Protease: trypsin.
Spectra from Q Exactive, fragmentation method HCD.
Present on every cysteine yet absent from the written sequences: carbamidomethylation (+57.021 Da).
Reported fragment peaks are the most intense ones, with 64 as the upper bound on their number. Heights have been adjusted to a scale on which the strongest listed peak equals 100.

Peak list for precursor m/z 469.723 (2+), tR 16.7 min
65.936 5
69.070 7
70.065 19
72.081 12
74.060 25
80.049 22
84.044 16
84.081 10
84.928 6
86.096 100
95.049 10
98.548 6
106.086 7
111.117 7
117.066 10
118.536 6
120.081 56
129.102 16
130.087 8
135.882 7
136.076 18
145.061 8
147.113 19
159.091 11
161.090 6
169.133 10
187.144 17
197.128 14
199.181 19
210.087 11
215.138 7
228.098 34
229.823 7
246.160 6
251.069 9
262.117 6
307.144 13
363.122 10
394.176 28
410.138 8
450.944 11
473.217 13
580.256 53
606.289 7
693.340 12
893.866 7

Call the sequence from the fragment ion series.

Charge 2+ and m/z 469.723 put the neutral mass of the precursor at 937.431 Da.

From the C-terminus, the y series, with water plus one proton (19.018) as its origin:
y1 147.113: +128.095 = K
y2 307.144: +160.031 = C(+57.02)
y3 394.176: +87.032 = S
y4 580.256: +186.080 = W
y5 693.340: +113.084 = L/I
The gap from the last y ion to the whole peptide (MH+) is 245.10, which corresponds to a gap that may be M + N (this step gives no order)

Sequence with mass gaps: [gap 245.10]LWSCK. L = Leu or Ile.

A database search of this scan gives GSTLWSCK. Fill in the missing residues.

Gap 245.10 -> GST (245.101)
Its calculated mass is 937.433 Da, and the precursor gives 937.431.

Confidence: confident
Matched peaks:
  74.060 T immonium
  84.081 K-NH3 immonium
  86.096 L/I immonium
  117.066 a2
  129.102 y1-H2O
  130.087 y1-NH3
  145.061 b2
  147.113 y1
  159.091 W immonium
  187.144 TL-CO internal
  197.128 TL-H2O internal
  215.138 TL internal
  228.098 b3-H2O
  307.144 y2
  394.176 y3
  580.256 y4
  693.340 y5